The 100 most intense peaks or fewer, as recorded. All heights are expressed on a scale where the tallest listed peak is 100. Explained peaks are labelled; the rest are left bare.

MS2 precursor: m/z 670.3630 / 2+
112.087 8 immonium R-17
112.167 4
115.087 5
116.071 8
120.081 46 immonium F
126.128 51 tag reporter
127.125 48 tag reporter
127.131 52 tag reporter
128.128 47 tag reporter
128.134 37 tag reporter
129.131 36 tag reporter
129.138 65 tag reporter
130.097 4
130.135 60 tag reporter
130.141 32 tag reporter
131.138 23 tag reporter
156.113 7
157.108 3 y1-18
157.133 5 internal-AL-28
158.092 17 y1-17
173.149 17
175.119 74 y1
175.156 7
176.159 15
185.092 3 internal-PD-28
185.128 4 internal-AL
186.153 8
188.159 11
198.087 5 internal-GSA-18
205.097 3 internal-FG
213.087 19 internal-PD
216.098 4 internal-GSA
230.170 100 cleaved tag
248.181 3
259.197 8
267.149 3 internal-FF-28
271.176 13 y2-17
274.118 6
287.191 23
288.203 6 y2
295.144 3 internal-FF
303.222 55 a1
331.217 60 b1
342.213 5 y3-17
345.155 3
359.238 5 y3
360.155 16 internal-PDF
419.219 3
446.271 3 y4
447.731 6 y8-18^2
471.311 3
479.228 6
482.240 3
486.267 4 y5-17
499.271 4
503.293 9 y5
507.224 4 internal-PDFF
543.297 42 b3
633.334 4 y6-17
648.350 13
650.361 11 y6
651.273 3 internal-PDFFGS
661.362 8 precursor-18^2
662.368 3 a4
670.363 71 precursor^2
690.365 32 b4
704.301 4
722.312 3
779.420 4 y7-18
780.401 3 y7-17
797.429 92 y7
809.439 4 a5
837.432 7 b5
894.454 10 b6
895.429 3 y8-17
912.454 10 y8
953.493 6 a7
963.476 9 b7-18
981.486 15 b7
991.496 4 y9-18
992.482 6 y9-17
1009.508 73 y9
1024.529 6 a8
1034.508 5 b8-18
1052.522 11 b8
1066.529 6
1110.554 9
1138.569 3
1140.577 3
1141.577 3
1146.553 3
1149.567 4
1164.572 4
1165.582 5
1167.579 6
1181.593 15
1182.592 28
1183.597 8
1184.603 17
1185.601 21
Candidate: [TMT6plex]-TPDFFGSALR
Confidence: 0.99
Elemental formula: C59[13C]4H95N14[15N]O17
Theoretical neutral mass: 1338.7135 Da
Precursor mass error: -1.5 ppm
Matched intensity: 82%
Protein's organism: Mus musculus

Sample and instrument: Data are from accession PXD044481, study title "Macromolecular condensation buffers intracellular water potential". The sample derives from Mus musculus. Recorded for this sample: material: primary lung fibroblasts; tmt channels: control, hypoosmotic, hyperosmotic, low temperature, high temperature (duplicates) mixed in one run. The proteins had been digested by trypsin. Acquisition: HCD on Q Exactive.